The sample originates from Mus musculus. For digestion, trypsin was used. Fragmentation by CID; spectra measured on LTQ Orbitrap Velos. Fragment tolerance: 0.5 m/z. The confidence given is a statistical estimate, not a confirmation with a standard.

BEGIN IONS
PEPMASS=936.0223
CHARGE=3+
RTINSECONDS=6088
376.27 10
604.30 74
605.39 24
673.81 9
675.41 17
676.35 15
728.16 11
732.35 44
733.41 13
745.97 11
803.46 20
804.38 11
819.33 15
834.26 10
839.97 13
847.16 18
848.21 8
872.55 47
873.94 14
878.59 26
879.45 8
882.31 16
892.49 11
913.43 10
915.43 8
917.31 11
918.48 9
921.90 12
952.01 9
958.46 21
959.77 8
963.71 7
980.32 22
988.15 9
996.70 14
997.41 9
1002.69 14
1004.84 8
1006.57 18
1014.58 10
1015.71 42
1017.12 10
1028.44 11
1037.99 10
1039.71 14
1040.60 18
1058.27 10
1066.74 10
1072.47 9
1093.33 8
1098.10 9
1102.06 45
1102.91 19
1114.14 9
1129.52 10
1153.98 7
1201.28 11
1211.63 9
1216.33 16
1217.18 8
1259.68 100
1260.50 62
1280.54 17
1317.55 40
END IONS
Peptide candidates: {"(ac)-MDPNC(nem)SC(nem)ASDGSC(nem)SC(nem)AGAC(nem)K(tmt)": "confident, 99%"}
Mods: acetylation on the N-terminus, N-ethylmaleimide on C5, N-ethylmaleimide on C7, N-ethylmaleimide on C13, N-ethylmaleimide on C15, N-ethylmaleimide on C19 and a TMT 6/10/11-plex tag on K20
Precursor mass error: +3.3 ppm
Bond coverage: 14 of 19
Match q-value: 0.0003
Precursor neutral mass: 2805.045 Da
Residues whose order the peaks leave open: M1-D2, P3-N4, G11-S12, C13-C15
Fragment assignments:
376.27 → y1
604.30 → y2
605.39 → y2 M+1
673.81 → y8^2+
675.41 → y3
728.16 → b5
732.35 → y4
733.41 → y4 M+1
745.97 → y10^2+
803.46 → y5 or y11^2+
847.16 → y12^2+
882.31 → y13^2+
996.70 → y14^2+
1002.69 → b15^2+
1037.99 → b16^2+
1066.74 → b17^2+
1102.06 → b18^2+
1153.98 → y16^2+
1201.28 → b9
1259.68 → y18^2+